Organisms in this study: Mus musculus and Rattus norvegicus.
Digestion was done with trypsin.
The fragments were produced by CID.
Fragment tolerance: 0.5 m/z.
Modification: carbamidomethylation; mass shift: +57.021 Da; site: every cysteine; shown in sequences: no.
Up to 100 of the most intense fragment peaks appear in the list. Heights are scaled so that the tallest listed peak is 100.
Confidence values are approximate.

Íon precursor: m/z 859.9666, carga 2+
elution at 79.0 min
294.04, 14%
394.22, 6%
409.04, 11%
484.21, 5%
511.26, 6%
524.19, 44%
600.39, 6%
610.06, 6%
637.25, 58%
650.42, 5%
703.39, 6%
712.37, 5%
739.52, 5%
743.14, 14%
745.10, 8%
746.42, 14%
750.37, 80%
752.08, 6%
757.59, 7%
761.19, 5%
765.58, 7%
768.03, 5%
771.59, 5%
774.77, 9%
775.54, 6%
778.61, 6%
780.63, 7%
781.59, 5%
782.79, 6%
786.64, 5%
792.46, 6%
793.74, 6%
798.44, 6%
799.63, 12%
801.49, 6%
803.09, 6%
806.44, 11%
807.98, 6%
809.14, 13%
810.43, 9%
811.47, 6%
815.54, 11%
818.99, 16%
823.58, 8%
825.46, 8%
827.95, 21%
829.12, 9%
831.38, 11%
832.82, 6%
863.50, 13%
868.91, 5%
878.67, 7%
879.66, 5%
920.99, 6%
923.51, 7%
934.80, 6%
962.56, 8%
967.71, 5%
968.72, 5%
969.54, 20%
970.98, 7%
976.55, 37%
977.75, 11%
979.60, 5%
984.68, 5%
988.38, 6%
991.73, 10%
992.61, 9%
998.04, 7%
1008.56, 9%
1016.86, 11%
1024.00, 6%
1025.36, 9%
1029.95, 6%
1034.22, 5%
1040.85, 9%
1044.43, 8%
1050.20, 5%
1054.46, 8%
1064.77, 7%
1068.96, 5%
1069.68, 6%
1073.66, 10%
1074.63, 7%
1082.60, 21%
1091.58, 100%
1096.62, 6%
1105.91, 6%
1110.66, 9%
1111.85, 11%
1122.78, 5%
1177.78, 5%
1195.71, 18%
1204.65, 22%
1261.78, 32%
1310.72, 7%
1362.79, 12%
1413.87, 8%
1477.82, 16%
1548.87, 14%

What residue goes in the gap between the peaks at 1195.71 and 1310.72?
Delta = 115.01; match: aspartate (D) (residue mass 115.03).

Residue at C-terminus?
Lysine, i.e. K.

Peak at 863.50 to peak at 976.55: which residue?
The residue mass of leucine or isoleucine (L/I) is 113.08, which matches the gap of 113.05.

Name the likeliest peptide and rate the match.
* VAAS[+27.9949]TGIDLLLLDDFK, probability 85%

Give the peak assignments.
294.04 [y2], 524.19 [y4], 637.25 [y5], 750.37 [y6], 863.50 [y7], 976.55 [y8], 1091.58 [y9], 1204.65 [y10], 1261.78 [y11], 1362.79 [y12], 1477.82 [y13], 739.52 [y13++], 1548.87 [y14], 810.43 [y15++], 969.54 [b10], 1082.60 [b11], 1195.71 [b12], 1310.72 [b13], 1073.66 [y9-H2O], 600.39 [a7], 977.75 [y8 M+1]

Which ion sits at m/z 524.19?
The signal at m/z 524.19 is annotated y4: the last 4 residues (DDFK), charge 1+.

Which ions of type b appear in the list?
b10, b11, b12 and b13.

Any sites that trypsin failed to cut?
No site was missed.

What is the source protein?
Calcium uniporter protein, mitochondrial (Mcu, Q3UMR5, Mus musculus), residues 134 to 149; it is shared, with other genes numbering 1.